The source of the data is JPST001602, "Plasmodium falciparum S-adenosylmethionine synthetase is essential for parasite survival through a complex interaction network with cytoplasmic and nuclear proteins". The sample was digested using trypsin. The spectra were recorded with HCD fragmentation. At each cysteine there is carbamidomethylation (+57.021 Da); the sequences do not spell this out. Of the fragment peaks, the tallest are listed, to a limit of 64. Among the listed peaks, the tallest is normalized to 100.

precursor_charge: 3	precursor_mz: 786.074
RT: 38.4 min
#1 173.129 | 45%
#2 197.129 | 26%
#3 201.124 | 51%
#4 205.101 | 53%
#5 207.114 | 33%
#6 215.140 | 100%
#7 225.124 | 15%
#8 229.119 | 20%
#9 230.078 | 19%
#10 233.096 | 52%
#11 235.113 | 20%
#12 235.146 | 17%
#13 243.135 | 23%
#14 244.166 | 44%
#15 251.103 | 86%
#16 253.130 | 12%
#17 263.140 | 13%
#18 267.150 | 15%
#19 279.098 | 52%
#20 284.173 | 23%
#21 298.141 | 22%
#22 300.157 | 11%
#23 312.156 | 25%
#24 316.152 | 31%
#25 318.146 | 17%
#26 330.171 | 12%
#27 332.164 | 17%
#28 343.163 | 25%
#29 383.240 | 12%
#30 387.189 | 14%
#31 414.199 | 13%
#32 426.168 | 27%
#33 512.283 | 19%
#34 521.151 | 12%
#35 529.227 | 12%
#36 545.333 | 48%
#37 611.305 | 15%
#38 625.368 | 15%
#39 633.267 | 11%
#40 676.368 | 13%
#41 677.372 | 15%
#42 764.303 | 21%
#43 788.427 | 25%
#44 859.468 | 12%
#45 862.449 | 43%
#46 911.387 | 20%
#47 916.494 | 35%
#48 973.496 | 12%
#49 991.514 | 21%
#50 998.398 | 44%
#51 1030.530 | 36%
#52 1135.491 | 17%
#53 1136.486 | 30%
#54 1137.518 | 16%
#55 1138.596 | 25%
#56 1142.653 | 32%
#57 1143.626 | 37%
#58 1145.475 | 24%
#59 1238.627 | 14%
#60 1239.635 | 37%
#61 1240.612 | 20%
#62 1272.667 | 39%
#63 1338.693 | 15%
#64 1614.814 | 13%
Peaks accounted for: a2 = 215.14; b2-18 = 225.12; b2 = 243.14; y2-17 = 267.15; y2 = 284.17; int SLD-18 = 298.14; int LDA = 300.16; b3-18 = 312.16; int SLD = 316.15; b3 = 330.17; int IND = 343.16; y3 = 383.24; int SLDA = 387.19; int DAIN = 414.20; y4 = 512.28; b6-18 = 611.31; y5 = 625.37; y6 = 788.43; y7 = 859.47; y8 = 916.49; y9 = 1030.53; y10 = 1143.63; y11 = 1272.67; y14 = 1614.81
Peptide candidates: {"ELSLDAINDIELNGAYIEVHK": "near certain"}
Modified residues: none
Elemental formula: C104H166N26O36
Bonds covered: 13 of 20
Further peaks fit a co-eluting peptide: TMVTFQWMPSTIK (2+), giving b2 = 233.10; b3 = 332.16; y5 = 545.33; y6 = 676.37; y7 = 862.45; y10 = 1238.63